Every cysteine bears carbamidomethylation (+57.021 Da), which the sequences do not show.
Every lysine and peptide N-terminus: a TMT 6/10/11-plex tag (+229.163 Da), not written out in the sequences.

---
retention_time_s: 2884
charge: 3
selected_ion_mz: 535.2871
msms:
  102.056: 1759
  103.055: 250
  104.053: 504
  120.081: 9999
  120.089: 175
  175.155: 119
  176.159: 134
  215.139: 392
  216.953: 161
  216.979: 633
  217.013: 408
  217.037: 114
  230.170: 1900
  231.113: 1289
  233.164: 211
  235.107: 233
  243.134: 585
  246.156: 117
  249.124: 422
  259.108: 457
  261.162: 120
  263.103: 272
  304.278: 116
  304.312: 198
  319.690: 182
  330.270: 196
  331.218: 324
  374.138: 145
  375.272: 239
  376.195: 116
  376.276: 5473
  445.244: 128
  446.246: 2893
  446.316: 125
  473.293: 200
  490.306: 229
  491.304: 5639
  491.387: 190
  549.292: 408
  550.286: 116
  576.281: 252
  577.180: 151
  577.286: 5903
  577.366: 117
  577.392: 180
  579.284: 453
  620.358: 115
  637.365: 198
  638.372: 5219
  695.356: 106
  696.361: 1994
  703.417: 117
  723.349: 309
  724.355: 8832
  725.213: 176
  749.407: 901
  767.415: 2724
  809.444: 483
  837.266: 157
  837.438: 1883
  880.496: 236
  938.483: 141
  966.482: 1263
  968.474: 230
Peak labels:
y1	376.276
y2	491.304
y2++	246.156
y3	638.372
y3++	319.690
y4	767.415
y5	880.496
b1	331.218
b2	446.246
b3	577.286
b4	724.355
b5	837.438
b6	966.482
y2-H2O	473.293
y3-H2O	620.358
y4-H2O	749.407
a3	549.292
a4	696.361
a5	809.444
a6	938.483
IE-CO internal	215.139
FI-CO internal	233.164
FD-CO internal	235.107
IE internal	243.134
FI internal	261.162
FD internal	263.103
E immonium	102.056
M immonium	104.053
F immonium	120.081
cleaved tag	230.170
Peptide: TDMFIEFDK
How sure: 0.99
Modified residues: only the fixed ones
Calculated monoisotopic mass: 1602.8369 Da
Mass error: +1.6 ppm
Backbone bonds with an ion: 8 of 8
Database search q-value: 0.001
Measured neutral mass: 1602.839 Da
Peptide ends: one end was not made by the enzyme
Residues whose order the peaks leave open: none

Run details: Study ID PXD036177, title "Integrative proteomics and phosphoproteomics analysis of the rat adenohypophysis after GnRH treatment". organism=Rattus norvegicus. The sample: material: adenohypophysis; multiplexed conditions: negative control and GnRH (gonadorelin) treated. Protease used: trypsin. The spectra come from Q Exactive HF, and fragmentation was by HCD.